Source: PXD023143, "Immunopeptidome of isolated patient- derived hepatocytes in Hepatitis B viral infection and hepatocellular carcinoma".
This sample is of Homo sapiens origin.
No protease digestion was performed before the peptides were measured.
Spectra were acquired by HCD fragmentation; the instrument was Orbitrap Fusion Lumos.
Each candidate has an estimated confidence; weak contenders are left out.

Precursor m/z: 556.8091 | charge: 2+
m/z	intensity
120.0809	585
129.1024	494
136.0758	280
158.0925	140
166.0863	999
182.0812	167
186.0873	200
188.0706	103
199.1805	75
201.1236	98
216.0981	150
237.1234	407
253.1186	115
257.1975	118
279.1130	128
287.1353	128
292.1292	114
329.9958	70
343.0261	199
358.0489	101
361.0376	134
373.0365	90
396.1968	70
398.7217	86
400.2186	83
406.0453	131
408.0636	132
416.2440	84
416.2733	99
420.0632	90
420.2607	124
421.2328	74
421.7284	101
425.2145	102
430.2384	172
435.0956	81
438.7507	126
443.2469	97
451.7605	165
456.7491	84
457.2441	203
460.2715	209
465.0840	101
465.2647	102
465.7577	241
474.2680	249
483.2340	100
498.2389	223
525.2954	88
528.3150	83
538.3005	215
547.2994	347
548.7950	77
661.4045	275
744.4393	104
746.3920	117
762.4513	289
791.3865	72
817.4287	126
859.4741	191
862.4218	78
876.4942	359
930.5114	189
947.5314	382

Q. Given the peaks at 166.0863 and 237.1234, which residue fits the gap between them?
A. The difference is 71.0371, which corresponds to alanine (A), residue mass 71.0371.

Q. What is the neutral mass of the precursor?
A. 1111.604 Da, which is the difference m/z − 1.00728 multiplied by 2.

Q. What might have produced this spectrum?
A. KKYQLTNAF
Estimated confidence: 99%
Next best: none

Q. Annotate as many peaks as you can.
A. Imm-F at 120.0809; Imm-Y at 136.0758; NA-CO internal at 158.0925; y1 at 166.0863; NA internal at 186.0873; TN internal at 216.0981; y2 at 237.1234; b2 at 257.1975; TNA internal at 287.1353; YQ internal at 292.1292; LTNA internal at 400.2186; b3 at 420.2607; b7-NH3^2 at 430.2384; b7^2 at 438.7507; QLTN internal at 457.2441; b8-H2O^2 at 465.2647; b8-NH3^2 at 465.7577; b8^2 at 474.2680; b5 at 661.4045; b6-H2O at 744.4393; b6 at 762.4513; b7-NH3 at 859.4741; b7 at 876.4942; b8-NH3 at 930.5114; b8 at 947.5314

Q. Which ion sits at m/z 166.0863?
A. The peak at m/z 166.0863 is assigned to y1, which represents the last residue (F), charge 1+.

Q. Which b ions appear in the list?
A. b2, b3, b5, b6, b7 and b8.

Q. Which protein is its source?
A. Lon protease homolog 2, peroxisomal (LONP2, Q86WA8), residues 709 to 717.